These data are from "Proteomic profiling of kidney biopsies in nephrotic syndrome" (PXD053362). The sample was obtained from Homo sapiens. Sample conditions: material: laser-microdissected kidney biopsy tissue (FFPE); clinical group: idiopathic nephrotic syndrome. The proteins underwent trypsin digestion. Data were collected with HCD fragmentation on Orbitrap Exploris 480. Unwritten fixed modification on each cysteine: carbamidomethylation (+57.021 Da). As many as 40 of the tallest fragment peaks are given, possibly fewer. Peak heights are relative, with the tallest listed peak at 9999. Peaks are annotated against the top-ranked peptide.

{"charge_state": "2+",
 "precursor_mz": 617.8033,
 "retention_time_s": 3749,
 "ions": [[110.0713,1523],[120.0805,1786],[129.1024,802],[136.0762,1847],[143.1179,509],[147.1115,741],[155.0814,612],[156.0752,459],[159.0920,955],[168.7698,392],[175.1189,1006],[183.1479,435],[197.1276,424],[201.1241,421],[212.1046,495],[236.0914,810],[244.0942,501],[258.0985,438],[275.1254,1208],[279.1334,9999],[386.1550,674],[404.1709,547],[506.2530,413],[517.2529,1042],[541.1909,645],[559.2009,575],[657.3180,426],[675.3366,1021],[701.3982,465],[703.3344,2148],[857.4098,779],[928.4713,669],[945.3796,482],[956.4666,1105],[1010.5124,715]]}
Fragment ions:
- 110.0713: imm. H
- 136.0762: imm. Y
- 155.0814: internal PG
- 159.0920: imm. W
- 197.1276: internal VP
- 275.1254: b2
- 279.1334: y2
- 386.1550: b3-H2O
- 404.1709: b3
- 517.2529: b4
- 675.3366: a5
- 703.3344: b5
- 857.4098: b7
- 956.4666: b8
Best match: HHELWPGVPY [99%]
Mods: none | Molecular formula: C60H79N15O14 | Monoisotopic mass: 1233.5931 Da | Mass error: -0.8 ppm | Share of listed intensity explained: 64% | From protein: PI-PLC X domain-containing protein 1 (PLCXD1, Q9NUJ7) | Location: 211-220 | Taxon: Homo sapiens | Specificity: one end was not made by the enzyme